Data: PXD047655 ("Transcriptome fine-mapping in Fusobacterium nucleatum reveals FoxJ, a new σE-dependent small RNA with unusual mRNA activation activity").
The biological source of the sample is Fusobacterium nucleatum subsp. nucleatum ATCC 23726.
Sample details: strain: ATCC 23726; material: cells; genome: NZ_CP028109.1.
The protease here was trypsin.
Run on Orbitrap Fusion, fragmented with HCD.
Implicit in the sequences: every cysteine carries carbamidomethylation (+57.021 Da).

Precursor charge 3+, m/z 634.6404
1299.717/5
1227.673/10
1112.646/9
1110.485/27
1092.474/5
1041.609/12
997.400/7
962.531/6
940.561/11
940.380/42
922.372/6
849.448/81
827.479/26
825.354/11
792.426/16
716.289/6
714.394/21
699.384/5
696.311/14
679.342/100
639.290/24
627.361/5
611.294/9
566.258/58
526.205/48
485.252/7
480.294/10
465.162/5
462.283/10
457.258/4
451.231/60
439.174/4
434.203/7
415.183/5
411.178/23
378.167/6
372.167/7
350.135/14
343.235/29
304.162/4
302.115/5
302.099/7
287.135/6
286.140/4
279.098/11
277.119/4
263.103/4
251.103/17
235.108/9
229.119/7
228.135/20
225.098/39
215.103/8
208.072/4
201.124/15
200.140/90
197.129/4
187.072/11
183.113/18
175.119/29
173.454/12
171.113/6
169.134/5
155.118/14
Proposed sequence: SHWDIGEDLGILDFER
Confidence in the match: very high
Modifications: none
Elemental formula: C85H124N22O28
Theoretical neutral mass: 1900.8955 Da
Mass error: +2.0 ppm
Matched intensity: 63%
Bond coverage: 14 of 15
Species: Fusobacterium nucleatum
Peak identities: 171.113 int(IG), 175.119 y1, 187.072 int(GE), 201.124 int(DI-CO), 225.098 b2, 229.119 int(DI), 235.108 int(DF-CO), 263.103 int(DF), 277.119 int(FE), 286.140 int(DIG), 287.135 y2-NH3, 302.099 int(GED), 302.115 int(WD), 304.162 y2, 411.178 b3, 415.183 int(DIGE), 434.203 y3-NH3, 439.174 int(HWD), 451.231 y3, 526.205 b4, 566.258 y4, 611.294 a5, 639.290 b5, 679.342 y5, 696.311 b6, 792.426 y6, 825.354 b7, 849.448 y7, 922.372 b8-H2O, 940.380 b8, 962.531 y8, 1092.474 b10-H2O, 1110.485 b10